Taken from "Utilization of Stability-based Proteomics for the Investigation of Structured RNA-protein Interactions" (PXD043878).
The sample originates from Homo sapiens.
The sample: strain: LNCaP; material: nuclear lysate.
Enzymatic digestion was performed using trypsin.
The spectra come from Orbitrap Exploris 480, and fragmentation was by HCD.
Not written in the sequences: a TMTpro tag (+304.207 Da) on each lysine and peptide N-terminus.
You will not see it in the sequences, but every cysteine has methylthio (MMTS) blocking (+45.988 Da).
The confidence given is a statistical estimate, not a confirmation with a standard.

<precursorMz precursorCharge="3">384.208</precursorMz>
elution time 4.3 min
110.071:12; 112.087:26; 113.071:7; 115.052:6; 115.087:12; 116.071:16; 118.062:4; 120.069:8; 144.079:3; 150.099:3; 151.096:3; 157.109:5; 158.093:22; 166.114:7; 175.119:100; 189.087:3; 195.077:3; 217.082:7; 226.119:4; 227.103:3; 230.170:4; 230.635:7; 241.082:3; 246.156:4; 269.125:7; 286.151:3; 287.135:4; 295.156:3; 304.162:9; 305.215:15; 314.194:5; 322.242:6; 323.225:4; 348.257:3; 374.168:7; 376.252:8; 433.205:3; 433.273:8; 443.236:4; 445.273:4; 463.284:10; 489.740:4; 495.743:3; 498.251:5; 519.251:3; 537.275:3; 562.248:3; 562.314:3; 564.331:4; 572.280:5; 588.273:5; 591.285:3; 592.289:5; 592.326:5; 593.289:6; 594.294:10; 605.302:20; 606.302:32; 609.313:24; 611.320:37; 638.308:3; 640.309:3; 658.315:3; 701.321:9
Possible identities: {"AGEEERR": "99%"}
Modified residues: only the fixed ones | Monoisotopic mass: 1149.6063 Da | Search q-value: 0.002 | Source protein: LIM domain only protein 7 (LMO7, Q8WWI1) | Protein positions: 1317-1323 | Species: Homo sapiens | Residues whose order the peaks leave open: none
What each peak is:
112.09 → R-NH3 immonium
157.11 → y1-H2O
158.09 → y1-NH3
166.11 → y2(2+)
175.12 → y1
230.64 → y3(2+)
286.15 → y4-H2O(2+)
295.16 → y4(2+)
305.22 → cleaved tag
314.19 → y2-NH3
348.26 → a1
376.25 → b1
433.27 → b2
443.24 → y3-NH3
562.31 → b3
572.28 → y4-NH3
701.32 → y5-NH3